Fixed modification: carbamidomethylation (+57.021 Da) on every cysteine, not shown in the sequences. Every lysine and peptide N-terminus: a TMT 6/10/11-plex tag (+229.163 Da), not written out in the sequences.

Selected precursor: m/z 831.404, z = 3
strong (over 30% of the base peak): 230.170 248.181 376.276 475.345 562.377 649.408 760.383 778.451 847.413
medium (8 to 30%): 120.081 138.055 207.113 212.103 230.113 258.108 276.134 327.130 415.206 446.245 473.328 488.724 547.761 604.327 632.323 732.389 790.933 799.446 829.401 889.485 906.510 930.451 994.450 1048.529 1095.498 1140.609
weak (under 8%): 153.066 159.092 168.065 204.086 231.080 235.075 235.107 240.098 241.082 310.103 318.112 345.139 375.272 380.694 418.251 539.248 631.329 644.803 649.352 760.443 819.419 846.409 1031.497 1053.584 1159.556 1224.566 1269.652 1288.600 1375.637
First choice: SEWQSM(ox)TQESFQESSVK
Estimated probability: 99%
Mods: oxidation on M6; Molecular formula: C101[13C]8H168N24[15N]2O38S; Intensity explained: 81%; Cleavages seen: 15 of 16; Protein: SUN domain-containing protein 2 (SUN2, Q9UH99); Residues: 393-409; Measured neutral mass: 2491.190 Da; Order not shown by the fragments: S1-E2
Peaks accounted for:
m/z 120.08: immonium F
m/z 159.09: immonium W
m/z 207.11: internal SF-CO
m/z 212.10: internal TQ-H2O
m/z 230.11: internal TQ
m/z 230.17: tag ion
m/z 235.08: internal SM(ox)
m/z 235.11: internal SF
m/z 240.10: internal QE-H2O
m/z 258.11: internal QE
m/z 276.13: internal FQ
m/z 327.13: internal QES-H2O
m/z 345.14: internal QES
m/z 376.28: y1
m/z 418.25: a2
m/z 446.25: b2
m/z 475.35: y2
m/z 562.38: y3
m/z 604.33: a3
m/z 632.32: b3
m/z 649.41: y4
m/z 732.39: a4
m/z 760.38: b4
m/z 760.44: y5-H2O
m/z 778.45: y5
m/z 819.42: a5
m/z 829.40: b5-H2O
m/z 847.41: b5
m/z 889.49: y6-NH3
m/z 906.51: y6
m/z 930.45: b6-CH4SO
m/z 994.45: b6
m/z 1031.50: b7-CH4SO
m/z 1053.58: y7
m/z 1095.50: b7
m/z 1140.61: y8
m/z 1159.56: b8-CH4SO
m/z 1269.65: y9
m/z 1288.60: b9-CH4SO
m/z 1375.64: b10-CH4SO

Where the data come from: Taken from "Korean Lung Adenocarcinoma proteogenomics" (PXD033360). Species: Homo sapiens. Sample details: material: lung tissue; clinical group: never-smoker lung adenocarcinoma without EGFR or ALK alteration; extract: tryptic peptides, high-pH reversed-phase fraction, global proteome; fraction: 1. Proteolytic enzyme: trypsin. The peptide ions were fragmented by HCD; the mass spectrometer was Q Exactive.